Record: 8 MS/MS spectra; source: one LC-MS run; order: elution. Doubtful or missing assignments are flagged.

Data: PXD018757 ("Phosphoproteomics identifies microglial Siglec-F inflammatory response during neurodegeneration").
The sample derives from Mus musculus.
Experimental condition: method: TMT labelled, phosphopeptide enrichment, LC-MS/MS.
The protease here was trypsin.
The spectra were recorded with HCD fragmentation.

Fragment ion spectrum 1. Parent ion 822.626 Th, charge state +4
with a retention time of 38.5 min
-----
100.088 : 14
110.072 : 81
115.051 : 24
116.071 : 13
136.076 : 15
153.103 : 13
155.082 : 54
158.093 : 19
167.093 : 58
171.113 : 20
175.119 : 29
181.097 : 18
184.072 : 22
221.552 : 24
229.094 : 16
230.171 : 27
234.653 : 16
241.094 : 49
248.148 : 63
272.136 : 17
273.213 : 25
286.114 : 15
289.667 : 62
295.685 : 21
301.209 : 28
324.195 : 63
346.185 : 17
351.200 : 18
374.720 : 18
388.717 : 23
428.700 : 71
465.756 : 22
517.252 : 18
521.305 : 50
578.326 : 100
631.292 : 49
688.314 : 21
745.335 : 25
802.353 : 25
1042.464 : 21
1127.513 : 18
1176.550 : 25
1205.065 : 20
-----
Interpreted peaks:
- 175.119: y1+
- 346.185: y4+
- 517.252: y7+
- 631.292: y9+
- 688.314: y10+
- 745.335: y11+
- 802.353: y12+
- 301.209: b1+
- 158.093: y1-NH3+
- 272.136: y3-NH3+
- 521.305: b3-H3PO4+
- 273.213: a1+
- 229.094: internal GGGG
- 110.072: imm(H)
- 136.076: imm(Y)
- 230.171: tag ion
Likeliest peptide: (tmt)-AHT(ph)PTPGIYM(ox)GRPTHSGGGGGGGGGGGGGGGGGGGR
Confidence: leaning, 80%
Alternatives: (tmt)-AHTPT(ph)PGIYM(ox)GRPTHSGGGGGGGGGGGGGGGGGGGR [doubtful, 10%]; something unlisted [doubtful, 10%]
Precursor neutral mass: 3286.475 Da

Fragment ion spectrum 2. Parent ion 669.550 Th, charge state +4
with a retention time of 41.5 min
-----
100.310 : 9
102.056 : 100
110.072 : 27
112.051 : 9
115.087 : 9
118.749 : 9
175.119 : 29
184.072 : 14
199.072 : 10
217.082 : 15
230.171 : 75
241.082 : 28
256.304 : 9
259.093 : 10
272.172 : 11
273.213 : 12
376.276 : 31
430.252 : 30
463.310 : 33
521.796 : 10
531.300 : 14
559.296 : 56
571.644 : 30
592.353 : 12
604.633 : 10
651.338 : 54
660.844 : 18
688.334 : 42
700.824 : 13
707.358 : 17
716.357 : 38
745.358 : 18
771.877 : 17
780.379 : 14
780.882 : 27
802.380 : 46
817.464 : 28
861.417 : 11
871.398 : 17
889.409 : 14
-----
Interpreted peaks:
- 376.276: y1+
- 463.310: y2+
- 592.353: y3+
- 817.464: y5+
- 430.252: b2+
- 559.296: b3+
- 688.334: b4+
- 745.358: b5+
- 802.380: b6+
- 889.409: b7+
- 521.796: y7-H3PO4++
- 651.338: y10-H3PO4++
- 780.379: y12-H3PO4++
- 871.398: b7-H2O+
- 273.213: a1+
- 531.300: a3+
- 861.417: a7+
- 199.072: internal SE-H2O
- 217.082: internal SE
- 241.082: internal EE-H2O
- 259.093: internal EE
- 102.056: imm(E)
- 230.171: tag ion
Likeliest peptide: (tmt)-AEEEGGSEEEGSDRS(ph)PQESK(tmt)
Confidence: fairly confident, 95%
Theoretical neutral mass: 2674.1649 Da; Precursor neutral mass: 2674.171 Da; Residues whose order the peaks leave open: A1-E2, E8-S15, P16-Q17

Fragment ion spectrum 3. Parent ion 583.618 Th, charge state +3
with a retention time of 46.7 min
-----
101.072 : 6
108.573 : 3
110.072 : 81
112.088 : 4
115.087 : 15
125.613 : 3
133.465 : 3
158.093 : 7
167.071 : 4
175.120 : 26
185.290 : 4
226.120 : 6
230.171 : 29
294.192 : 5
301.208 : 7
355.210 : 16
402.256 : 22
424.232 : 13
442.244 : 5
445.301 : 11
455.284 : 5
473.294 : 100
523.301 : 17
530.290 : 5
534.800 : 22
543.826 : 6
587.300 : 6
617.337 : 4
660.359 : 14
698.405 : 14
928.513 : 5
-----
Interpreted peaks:
- 175.120: y1+
- 301.208: b1+
- 402.256: b2+
- 473.294: b3+
- 698.405: b5+
- 158.093: y1-NH3+
- 355.210: y3-CH4SO+
- 587.300: y5-H3PO4+
- 455.284: b3-H2O+
- 445.301: a3+
- 226.120: internal PQ
- 101.072: imm(Q)
- 110.072: imm(H)
- 112.088: imm(R-NH3)
- 230.171: tag ion
Likeliest peptide: (tmt)-ATAPQTQHVS(ph)PM(ox)R
Confidence: confident, 99%
Theoretical neutral mass: 1747.8280 Da; Precursor neutral mass: 1747.832 Da; Residues whose order the peaks leave open: P4-Q5, T6-M12

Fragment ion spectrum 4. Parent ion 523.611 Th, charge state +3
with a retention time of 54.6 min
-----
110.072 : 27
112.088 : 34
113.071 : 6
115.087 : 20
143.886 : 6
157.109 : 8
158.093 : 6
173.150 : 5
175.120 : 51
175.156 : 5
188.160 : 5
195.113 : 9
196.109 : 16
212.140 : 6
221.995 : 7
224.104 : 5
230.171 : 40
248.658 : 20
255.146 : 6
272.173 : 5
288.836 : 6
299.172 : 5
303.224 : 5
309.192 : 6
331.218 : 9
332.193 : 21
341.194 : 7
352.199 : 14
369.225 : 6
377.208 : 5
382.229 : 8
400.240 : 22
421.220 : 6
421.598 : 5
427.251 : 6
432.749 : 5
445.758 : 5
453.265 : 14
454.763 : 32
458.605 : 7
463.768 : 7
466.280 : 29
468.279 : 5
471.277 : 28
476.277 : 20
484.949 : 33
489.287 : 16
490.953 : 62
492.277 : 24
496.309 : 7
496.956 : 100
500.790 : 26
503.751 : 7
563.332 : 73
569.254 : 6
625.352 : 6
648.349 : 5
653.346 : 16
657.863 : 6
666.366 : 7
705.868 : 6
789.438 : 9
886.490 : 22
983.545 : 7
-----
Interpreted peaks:
- 175.120: y1+
- 272.173: y2+
- 369.225: y3+
- 466.280: y4+
- 563.332: y5+
- 500.790: y9++
- 331.218: b1+
- 569.254: b3+
- 503.751: b7++
- 157.109: y1-H2O+
- 158.093: y1-NH3+
- 255.146: y2-NH3+
- 352.199: y3-NH3+
- 789.438: y7-NH3+
- 886.490: y8-NH3+
- 983.545: y9-NH3+
- 492.277: y9-NH3++
- 400.240: b2-H3PO4+
- 471.277: b3-H3PO4+
- 454.763: b7-H3PO4++
- 303.224: a1+
- 490.953: parent-H3PO4+++
- 195.113: internal PP
- 341.194: internal PSR
- 112.088: imm(R-NH3)
- 230.171: tag ion
Likeliest peptide: (tmt)-TS(ph)APPSRPPPPR
Confidence: fairly confident, 95%
Theoretical neutral mass: 1567.8075 Da; Precursor neutral mass: 1567.811 Da; Residues whose order the peaks leave open: S2-A3, P4-R7

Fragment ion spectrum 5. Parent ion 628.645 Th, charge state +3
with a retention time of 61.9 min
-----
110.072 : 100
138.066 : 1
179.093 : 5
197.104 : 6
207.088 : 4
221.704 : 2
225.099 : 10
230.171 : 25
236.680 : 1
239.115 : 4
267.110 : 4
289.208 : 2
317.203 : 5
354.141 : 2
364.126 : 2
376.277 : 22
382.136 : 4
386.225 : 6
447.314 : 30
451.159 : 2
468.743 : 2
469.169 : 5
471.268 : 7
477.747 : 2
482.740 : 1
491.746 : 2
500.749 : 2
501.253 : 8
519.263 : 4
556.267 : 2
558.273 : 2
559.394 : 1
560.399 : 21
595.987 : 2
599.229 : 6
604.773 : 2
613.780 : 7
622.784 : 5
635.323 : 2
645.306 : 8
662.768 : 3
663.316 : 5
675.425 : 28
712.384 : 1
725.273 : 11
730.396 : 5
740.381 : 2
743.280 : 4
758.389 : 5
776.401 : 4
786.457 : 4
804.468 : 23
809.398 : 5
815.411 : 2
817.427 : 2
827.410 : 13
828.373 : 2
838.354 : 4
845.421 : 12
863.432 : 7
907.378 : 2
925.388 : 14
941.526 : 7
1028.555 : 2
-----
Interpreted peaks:
- 376.277: y1+
- 447.314: y2+
- 560.399: y3+
- 675.425: y4+
- 804.468: y5+
- 941.526: y6+
- 471.268: y6++
- 1028.555: y7+
- 317.203: b1+
- 599.229: b3+
- 743.280: b5+
- 662.768: b10++
- 786.457: y5-H2O+
- 386.225: b2-H3PO4+
- 501.253: b3-H3PO4+
- 558.273: b4-H3PO4+
- 645.306: b5-H3PO4+
- 725.273: b5-H2O+
- 758.389: b6-H3PO4+
- 838.354: b6-H2O+
- 845.421: b7-H3PO4+
- 925.388: b7-H2O+
- 491.746: b8-H3PO4++
- 556.267: b9-H3PO4++
- 613.780: b10-H3PO4++
- 289.208: a1+
- 595.987: parent-H3PO4+++
- 197.104: internal SH-CO
- 207.088: internal SH-H2O
- 225.099: internal SH
- 239.115: internal HE-CO
- 267.110: internal HE
- 354.141: internal SHE
- 364.126: internal HED-H2O
- 382.136: internal HED
- 469.169: internal SHED
- 110.072: imm(H)
- 230.171: tag ion
Likeliest peptide: (tmt)-SS(ph)DGSLSHEDLAK(tmt)
Confidence: fairly confident, 90%
Alternatives: (tmt)-S(ph)SDGSLSHEDLAK(tmt) [doubtful, 5%]
Theoretical neutral mass: 1882.9079 Da; Precursor neutral mass: 1882.913 Da; Residues whose order the peaks leave open: S2-D3, G4-S5

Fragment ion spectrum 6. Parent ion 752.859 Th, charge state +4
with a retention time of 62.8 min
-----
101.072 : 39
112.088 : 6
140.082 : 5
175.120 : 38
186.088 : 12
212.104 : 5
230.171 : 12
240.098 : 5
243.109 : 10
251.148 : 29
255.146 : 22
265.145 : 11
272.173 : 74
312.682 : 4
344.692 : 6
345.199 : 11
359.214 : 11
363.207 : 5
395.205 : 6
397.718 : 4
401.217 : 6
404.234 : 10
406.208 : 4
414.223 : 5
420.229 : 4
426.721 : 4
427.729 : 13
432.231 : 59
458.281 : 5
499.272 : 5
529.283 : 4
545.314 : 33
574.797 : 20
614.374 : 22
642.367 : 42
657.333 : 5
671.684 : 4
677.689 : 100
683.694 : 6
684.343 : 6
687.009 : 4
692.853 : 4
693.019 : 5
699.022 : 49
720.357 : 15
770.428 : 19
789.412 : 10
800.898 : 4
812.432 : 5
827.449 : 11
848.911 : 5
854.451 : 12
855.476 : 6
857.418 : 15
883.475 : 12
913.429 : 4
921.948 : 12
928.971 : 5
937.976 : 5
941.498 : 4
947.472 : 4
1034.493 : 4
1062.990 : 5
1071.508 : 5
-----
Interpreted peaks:
- 175.120: y1+
- 272.173: y2+
- 401.217: y3+
- 789.412: y7+
- 345.199: b1+
- 432.231: b2+
- 529.283: b3+
- 642.367: b4+
- 770.428: b5+
- 827.449: b6+
- 941.498: b8+
- 255.146: y2-NH3+
- 657.333: y12-H3PO4++
- 692.853: y13-H3PO4++
- 857.418: y16-H3PO4++
- 414.223: b2-H2O+
- 404.234: a2+
- 614.374: a4+
- 243.109: internal QGG
- 101.072: imm(Q)
- 112.088: imm(R-NH3)
- 230.171: tag ion
Likeliest peptide: (tmt)-DSPLQGGGQQNSQAGQRNS(ph)TSSIEPR
Confidence: fairly confident, 85%
Alternatives: (tmt)-DSPLQGGGQQNSQAGQRNSTS(ph)SIEPR [doubtful, 5%]
Theoretical neutral mass: 3007.3948 Da; Precursor neutral mass: 3007.407 Da; Residues whose order the peaks leave open: Q9-S19, T20-I23

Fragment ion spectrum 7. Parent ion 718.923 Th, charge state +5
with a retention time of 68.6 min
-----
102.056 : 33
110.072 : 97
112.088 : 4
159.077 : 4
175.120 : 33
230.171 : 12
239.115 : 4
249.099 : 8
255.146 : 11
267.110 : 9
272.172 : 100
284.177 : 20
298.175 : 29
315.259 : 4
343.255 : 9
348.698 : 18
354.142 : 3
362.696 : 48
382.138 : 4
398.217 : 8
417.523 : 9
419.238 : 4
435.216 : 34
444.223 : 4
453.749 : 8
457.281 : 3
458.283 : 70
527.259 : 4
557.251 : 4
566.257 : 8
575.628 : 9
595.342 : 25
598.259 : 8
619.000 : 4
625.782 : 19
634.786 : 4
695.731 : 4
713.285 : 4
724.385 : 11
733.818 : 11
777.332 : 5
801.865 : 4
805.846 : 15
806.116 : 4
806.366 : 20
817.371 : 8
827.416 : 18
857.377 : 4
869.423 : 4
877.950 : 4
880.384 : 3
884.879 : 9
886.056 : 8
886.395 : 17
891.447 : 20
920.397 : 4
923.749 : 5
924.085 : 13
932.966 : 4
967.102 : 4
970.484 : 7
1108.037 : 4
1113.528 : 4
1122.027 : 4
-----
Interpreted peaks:
- 175.120: y1+
- 272.172: y2+
- 343.255: b1+
- 458.283: b2+
- 595.342: b3+
- 298.175: b3++
- 724.385: b4+
- 362.696: b4++
- 419.238: b5++
- 827.416: b12++
- 575.628: b13+++
- 891.447: b14++
- 970.484: b16++
- 255.146: y2-NH3+
- 398.217: y4-H3PO4+
- 527.259: y5-H3PO4+
- 869.423: y8-H3PO4+
- 435.216: y8-H3PO4++
- 557.251: y10-H3PO4++
- 625.782: y11-H3PO4++
- 733.818: y13-H3PO4++
- 777.332: y14-H3PO4++
- 805.846: y15-H3PO4++
- 884.879: y17-H3PO4++
- 920.397: y18-H3PO4++
- 453.749: b6-H2O++
- 932.966: b15-H2O++
- 1113.528: b19-NH3++
- 315.259: a1+
- 159.077: internal GT
- 239.115: internal HE-CO
- 249.099: internal HE-H2O
- 267.110: internal HE
- 354.142: internal SEH
- 382.138: internal DHE
- 102.056: imm(E)
- 110.072: imm(H)
- 112.088: imm(R-NH3)
- 230.171: tag ion
Likeliest peptide: (tmt)-LDHELSLDRESEAGTGSSEHEDGEREGS(ph)PR
Confidence: confident, 99%
Theoretical neutral mass: 3589.5757 Da; Precursor neutral mass: 3589.579 Da; Residues whose order the peaks leave open: S6-E12, T15-G16, S17-S28

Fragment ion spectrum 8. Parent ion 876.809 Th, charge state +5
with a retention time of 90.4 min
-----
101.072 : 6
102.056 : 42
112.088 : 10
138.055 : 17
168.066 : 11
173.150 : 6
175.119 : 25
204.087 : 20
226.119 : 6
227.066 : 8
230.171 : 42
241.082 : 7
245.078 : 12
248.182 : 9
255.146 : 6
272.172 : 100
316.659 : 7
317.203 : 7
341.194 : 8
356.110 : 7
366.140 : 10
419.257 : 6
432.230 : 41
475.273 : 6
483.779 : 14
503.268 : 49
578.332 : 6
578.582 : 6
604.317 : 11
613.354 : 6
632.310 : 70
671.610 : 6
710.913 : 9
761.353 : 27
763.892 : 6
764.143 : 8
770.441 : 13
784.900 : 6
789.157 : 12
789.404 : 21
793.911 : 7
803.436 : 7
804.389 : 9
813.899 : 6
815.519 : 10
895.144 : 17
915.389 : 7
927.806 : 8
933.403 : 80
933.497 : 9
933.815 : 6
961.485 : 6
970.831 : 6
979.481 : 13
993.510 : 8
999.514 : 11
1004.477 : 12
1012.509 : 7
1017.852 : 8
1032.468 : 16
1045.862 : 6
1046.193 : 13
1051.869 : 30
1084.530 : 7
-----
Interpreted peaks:
- 175.119: y1+
- 272.172: y2+
- 317.203: b1+
- 432.230: b2+
- 503.268: b3+
- 632.310: b4+
- 761.353: b5+
- 933.403: b7+
- 1032.468: b8+
- 255.146: y2-NH3+
- 341.194: y3-H3PO4+
- 804.389: y6-H2O+
- 419.257: y7-H3PO4++
- 483.779: y8-H3PO4++
- 915.389: b7-H2O+
- 475.273: a3+
- 604.317: a4+
- 1004.477: a8+
- 227.066: internal ED-H2O
- 245.078: internal ED
- 101.072: imm(Q)
- 102.056: imm(E)
- 112.088: imm(R-NH3)
- 230.171: tag ion
Likeliest peptide: (tmt)-SDAEEDGVTGS(ph)QDEEDSK(tmt)PK(tmt)AEEDEILNRS(ph)PR
Confidence: doubtful, 35%
Alternatives: (tmt)-SDAEEDGVTGSQDEEDS(ph)K(tmt)PK(tmt)AEEDEILNRS(ph)PR [doubtful, 35%]; (tmt)-SDAEEDGVT(ph)GSQDEEDSK(tmt)PK(tmt)AEEDEILNRS(ph)PR [doubtful, 20%]
Precursor neutral mass: 4379.009 Da